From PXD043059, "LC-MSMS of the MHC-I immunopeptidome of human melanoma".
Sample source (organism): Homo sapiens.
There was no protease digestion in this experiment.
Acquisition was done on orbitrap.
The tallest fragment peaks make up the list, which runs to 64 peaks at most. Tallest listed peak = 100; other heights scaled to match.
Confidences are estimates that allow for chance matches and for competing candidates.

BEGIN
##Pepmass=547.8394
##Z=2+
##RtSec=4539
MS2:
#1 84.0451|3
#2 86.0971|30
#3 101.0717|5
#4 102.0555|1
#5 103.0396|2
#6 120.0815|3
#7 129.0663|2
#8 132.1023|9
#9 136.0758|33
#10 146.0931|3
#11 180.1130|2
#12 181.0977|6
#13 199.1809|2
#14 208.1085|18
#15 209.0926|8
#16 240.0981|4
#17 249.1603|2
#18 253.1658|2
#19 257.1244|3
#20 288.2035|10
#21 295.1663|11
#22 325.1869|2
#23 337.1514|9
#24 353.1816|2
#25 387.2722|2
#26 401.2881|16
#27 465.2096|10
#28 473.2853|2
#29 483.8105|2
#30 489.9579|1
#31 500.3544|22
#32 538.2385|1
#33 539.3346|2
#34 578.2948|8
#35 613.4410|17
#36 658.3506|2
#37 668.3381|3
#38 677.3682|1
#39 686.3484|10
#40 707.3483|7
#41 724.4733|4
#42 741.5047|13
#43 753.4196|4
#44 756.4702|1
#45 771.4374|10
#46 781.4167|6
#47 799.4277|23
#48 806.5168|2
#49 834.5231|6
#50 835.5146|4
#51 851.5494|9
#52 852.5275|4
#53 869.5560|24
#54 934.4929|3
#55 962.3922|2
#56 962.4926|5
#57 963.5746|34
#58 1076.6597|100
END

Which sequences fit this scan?
QPQQLVLRL (prob. 99%)

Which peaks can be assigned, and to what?
b8+ = 963.57, L/I immonium = 86.10, y7+ = 869.56, y4+ = 500.35, b2-H2O+ = 208.11, y5+ = 613.44, y3+ = 401.29, y6+ = 741.50, y2+ = 288.20, b4-NH3+ = 465.21, b3-NH3+ = 337.15, y1+ = 132.10, b5-NH3+ = 578.29, b2-NH3+ = 209.09, a1+ = 101.07, y6-NH3+ = 724.47, y7-NH3+ = 852.53, QQ internal = 257.12, Q-NH3 immonium = 84.05, y8++ = 483.81, b8-H2O++ = 473.29, b6-NH3+ = 677.37